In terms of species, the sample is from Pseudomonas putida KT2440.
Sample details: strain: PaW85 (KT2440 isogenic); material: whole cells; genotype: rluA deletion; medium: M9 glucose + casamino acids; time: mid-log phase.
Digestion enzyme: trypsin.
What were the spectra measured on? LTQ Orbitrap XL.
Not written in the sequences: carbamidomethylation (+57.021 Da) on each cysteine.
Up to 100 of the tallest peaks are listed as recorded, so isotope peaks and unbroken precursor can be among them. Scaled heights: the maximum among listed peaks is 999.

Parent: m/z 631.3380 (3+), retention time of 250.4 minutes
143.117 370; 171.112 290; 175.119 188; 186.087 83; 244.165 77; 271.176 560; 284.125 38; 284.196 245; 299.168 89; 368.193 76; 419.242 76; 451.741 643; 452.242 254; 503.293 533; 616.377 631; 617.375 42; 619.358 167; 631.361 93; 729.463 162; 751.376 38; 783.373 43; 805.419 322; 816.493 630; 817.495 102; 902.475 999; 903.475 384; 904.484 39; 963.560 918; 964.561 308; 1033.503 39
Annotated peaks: 175.12 (y1 +R); 419.24 (y3 +IM); 619.36 (y5 +SL); 805.42 (y7 +GE); 902.48 (y8 +P); 451.74 (y8++); 1033.50 (y9 +M); 171.11 (b2 +AV); 284.20 (b3 +L); 143.12 (a2); 284.13 (int(PGE)); 452.24 (y8++ isotope); 903.48 (y8 isotope); 904.48 (y8 2nd isotope)
Best match: AVLVFSLEMPGESLIMR
Match confidence: 99%
Modifications: none; Molecular formula: C85H142N20O24S2; Monoisotopic mass: 1890.9947 Da; Error: -1.4 ppm; Intensity explained: 48%; Backbone bonds with an ion: 8 of 16; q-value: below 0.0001; Protein match: Replicative DNA helicase (dnaB, Q88DF2); Order taken from the database: A1-V2, V4-E8, G11-E12, S13-L14, I15-M16
Probably co-isolated: AGGIFSILGSLAR, 2+, precursor 631.37. Ions: 186.09 (b3); 299.17 (b4); 503.29 (y5); 616.38 (y6); 729.46 (y7); 816.49 (y8); 963.56 (y9)